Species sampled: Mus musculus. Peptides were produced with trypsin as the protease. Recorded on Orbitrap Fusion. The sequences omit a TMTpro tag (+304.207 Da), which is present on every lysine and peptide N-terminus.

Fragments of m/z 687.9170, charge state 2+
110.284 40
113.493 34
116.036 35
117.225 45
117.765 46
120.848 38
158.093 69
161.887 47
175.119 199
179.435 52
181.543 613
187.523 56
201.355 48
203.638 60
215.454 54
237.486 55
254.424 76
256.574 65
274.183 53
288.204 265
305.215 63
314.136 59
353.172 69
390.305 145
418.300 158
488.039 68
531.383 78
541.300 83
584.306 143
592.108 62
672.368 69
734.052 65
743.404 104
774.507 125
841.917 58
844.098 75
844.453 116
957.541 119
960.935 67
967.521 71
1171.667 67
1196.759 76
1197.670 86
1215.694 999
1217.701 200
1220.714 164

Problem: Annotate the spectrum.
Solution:
175.119  y1 +R
288.204  y2 +L
672.368  y6
743.404  y7 +A
844.453  y8 +T
957.541  y9 +L
418.300  b1 +L
531.383  b2 +L
774.507  b5 +TAA
158.093  y1-NH3
584.306  y5-NH3
390.305  a1
314.136  internal PSE
305.215  whole tag

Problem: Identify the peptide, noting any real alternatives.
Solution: LLTAAPSELR
Confidence in the match: near certain, 99%
Other candidates: none in contention

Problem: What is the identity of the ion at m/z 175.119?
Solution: The signal at m/z 175.119 corresponds to y1, namely the last residue (R), charge 1+.

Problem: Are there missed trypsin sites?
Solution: No missed cleavages.

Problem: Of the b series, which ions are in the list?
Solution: b1, b2 and b5.

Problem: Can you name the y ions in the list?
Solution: y1, y2, y6, y7, y8 and y9.